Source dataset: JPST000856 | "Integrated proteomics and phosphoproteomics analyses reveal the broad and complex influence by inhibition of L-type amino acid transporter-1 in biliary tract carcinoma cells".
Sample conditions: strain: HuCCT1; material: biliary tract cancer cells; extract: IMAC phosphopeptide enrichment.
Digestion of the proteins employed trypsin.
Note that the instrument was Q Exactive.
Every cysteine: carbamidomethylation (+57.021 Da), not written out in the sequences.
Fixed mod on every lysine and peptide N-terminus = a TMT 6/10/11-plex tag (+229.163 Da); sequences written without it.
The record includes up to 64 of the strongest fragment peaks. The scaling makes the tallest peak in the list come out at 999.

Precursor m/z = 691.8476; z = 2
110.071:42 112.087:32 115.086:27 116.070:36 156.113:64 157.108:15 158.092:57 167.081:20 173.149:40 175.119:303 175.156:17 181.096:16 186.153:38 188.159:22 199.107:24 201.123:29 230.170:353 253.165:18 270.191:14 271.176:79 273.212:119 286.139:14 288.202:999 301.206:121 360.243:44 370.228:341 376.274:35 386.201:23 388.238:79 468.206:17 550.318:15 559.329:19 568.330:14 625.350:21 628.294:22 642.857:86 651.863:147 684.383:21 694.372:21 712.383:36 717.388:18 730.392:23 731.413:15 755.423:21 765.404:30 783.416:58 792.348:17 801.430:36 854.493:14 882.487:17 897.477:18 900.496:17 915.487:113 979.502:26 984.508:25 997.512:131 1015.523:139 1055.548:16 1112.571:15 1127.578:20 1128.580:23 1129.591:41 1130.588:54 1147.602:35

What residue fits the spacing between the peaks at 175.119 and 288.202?
The gap is 113.083, which matches leucine or isoleucine (L/I), residue mass 113.084.

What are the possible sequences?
{"AS[Phospho]PTGSAVDIR": 0.98}

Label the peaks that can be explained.
immonium R-NH3 112.09; y1-H2O 157.11; y1-NH3 158.09; y1 175.12; int(PT-H2O) 181.10; int(PT) 199.11; cleaved tag 230.17; y2-H2O 270.19; y2-NH3 271.18; a1 273.21; int(AVD) 286.14; y2 288.20; b1 301.21; b2-H3PO4 370.23; y3-NH3 386.20; b2 468.21; b4-H3PO4 568.33; b5-H3PO4 625.35; p-H3PO4++ 642.86; b6-H3PO4 712.38; y7 717.39; b7-H3PO4 783.42; b6-H2O 792.35; b8-H3PO4 882.49; y9-H2O 897.48; y9 915.49; y10-H3PO4 984.51; b9-H3PO4 997.51

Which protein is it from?
Neuroblast differentiation-associated protein AHNAK (AHNAK, Q09666), residues 215 to 225.

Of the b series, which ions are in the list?
b1 and b2.

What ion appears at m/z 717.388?
Identity of m/z 717.388: y7 - the last 7 residues (GSAVDIR), charge 1+.

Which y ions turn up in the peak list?
y1, y2, y7 and y9.